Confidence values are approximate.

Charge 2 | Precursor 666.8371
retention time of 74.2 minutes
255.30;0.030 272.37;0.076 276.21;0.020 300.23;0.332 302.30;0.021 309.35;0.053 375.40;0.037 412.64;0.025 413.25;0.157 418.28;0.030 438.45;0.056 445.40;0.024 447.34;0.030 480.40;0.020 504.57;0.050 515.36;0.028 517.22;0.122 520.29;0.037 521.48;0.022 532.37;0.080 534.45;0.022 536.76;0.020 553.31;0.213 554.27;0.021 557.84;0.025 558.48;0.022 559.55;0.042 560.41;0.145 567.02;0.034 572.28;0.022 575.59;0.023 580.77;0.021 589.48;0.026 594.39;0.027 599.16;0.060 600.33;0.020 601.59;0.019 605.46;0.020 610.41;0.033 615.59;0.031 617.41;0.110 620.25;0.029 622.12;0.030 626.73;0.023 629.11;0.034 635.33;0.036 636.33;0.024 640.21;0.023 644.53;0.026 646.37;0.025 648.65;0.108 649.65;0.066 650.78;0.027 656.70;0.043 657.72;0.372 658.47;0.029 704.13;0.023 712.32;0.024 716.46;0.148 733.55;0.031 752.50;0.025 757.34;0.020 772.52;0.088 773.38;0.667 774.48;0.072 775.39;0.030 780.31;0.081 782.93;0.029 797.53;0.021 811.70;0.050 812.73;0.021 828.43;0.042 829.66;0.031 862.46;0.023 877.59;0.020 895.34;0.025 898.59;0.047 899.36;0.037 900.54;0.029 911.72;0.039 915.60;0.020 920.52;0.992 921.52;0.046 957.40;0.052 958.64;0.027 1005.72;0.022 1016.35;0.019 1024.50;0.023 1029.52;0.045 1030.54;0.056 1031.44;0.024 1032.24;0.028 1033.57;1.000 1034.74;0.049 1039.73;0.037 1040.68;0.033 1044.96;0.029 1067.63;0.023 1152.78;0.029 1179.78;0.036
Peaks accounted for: y2 +QR[Label:13C(6)] (309.35) | y3 +E (438.45) | y4 +D (553.31) | y5 +Y (716.46) | y6 +G (773.38) | y7 +F (920.52) | y8 +L (1033.57) | y8^2 (517.22) | b2 +LW (300.23) | b3 +L (413.25) | b4 +F (560.41) | b5 +G (617.41) | b6 +Y (780.31) | b8 +DE (1024.50) | a4 (532.37) | precursor-H2O^2 (657.72) | y4+i (554.27) | y6+i (774.48) | y7+i (921.52) | y8+i (1034.74)
Candidate sequences:
- LWLFGYDEQR[Label:13C(6)]	secure, 99%
Molecular formula: C57[13C]6H87N15O17; Calculated mass: 1331.6606 Da; Matched intensity: 65%; Bond coverage: 7 of 9; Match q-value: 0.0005; From protein: Ubiquitin-like-conjugating enzyme ATG3 (Atg3, Q9CPX6); Organism: Mus musculus; Neutral mass: 1331.660 Da; Residues whose order the peaks leave open: L1-W2, Q9-R10

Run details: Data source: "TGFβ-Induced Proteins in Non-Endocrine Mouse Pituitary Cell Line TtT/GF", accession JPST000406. The sample material stems from Mus musculus. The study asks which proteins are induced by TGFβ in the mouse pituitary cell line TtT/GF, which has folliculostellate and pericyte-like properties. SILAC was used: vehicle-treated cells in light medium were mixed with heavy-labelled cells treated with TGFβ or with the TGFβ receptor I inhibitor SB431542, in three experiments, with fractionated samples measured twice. Sample conditions: strain: TtT/GF; material: cultured cells; silac mix: vehicle (light) and SB431542 TGFβ receptor I inhibitor (heavy); fraction: fraction 4. Digested with trypsin. The data come from LTQ Orbitrap. Fragment masses are of low resolution, good to about 0.5 m/z.